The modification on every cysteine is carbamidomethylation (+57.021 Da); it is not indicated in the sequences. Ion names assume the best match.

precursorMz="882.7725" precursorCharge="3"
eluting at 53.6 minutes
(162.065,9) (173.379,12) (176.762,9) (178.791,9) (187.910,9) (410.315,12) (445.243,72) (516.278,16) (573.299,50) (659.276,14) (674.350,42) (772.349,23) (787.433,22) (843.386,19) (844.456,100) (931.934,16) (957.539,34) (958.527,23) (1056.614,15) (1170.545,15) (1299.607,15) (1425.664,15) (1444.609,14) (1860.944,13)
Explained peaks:
- 445.243: y5
- 516.278: y6
- 573.299: y7
- 659.276: b5
- 674.350: y8
- 772.349: b6
- 787.433: y9
- 843.386: b7
- 844.456: y10
- 957.539: y11
- 1056.614: y12
- 1170.545: b10
- 1299.607: b11
Call: DLDEWLAQQAESGFVIGLTGAPGSGK
Match confidence: confident
Modifications: none; Elemental formula: C117H180N30O40; Intensity explained: 75%; Backbone bonds with an ion: 13 of 25; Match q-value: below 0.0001; Protein: Putative GTPase (FEAC_06530, A0A0D8FX37); Species: Ferrimicrobium acidiphilum

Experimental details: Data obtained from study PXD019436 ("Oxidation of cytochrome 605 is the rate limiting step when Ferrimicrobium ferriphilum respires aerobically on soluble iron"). Taxon: Ferrimicrobium acidiphilum DSM 19497. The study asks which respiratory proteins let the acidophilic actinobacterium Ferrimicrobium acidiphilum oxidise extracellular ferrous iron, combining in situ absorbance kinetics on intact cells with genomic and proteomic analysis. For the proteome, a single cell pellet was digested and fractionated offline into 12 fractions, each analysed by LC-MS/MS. Sample conditions: strain: DSM 19497; material: cells. The digestion used trypsin. The peptide ions were fragmented by HCD; the mass spectrometer was Orbitrap Fusion.